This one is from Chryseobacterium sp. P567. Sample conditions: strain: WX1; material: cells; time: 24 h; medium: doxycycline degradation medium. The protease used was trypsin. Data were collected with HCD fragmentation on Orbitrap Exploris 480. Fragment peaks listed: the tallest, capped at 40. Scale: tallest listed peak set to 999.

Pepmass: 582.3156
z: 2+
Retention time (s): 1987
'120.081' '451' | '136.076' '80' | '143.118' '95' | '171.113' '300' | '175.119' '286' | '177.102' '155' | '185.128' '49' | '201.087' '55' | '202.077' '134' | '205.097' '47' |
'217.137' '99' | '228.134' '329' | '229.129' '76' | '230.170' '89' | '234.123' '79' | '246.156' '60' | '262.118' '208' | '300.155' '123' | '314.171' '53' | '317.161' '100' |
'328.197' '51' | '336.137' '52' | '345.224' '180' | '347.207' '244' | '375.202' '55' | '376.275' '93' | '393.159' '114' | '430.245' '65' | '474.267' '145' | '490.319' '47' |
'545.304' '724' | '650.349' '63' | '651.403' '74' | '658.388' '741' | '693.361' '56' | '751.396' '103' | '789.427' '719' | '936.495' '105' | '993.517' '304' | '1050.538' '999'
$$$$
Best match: IGGFMIAEVAR
Est. probability: 99%
Other candidates: n/a
Formula: C52H86N14O14S
Calculated mass: 1162.6169 Da
Precursor error: -0.2 ppm
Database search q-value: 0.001
Neutral mass: 1162.617 Da
Residues the ladder does not order: none
Fragment matches: 120.081 (Imm-F) | 143.118 (a2) | 171.113 (b2) | 175.119 (y1) | 177.102 (internal GF-CO) | 185.128 (internal IA) | 201.087 (internal AE) | 205.097 (internal GF) | 228.134 (b3) | 229.129 (y2-NH3) | 246.156 (y2) | 262.118 (internal GGF) | 300.155 (internal AEV) | 314.171 (internal IAE) | 328.197 (y3-NH3) | 336.137 (internal GFM) | 345.224 (y3) | 347.207 (a4) | 375.202 (b4) | 393.159 (internal GGFM) | 474.267 (y4) | 545.304 (y5) | 658.388 (y6) | 789.427 (y7) | 936.495 (y8) | 993.517 (y9) | 1050.538 (y10)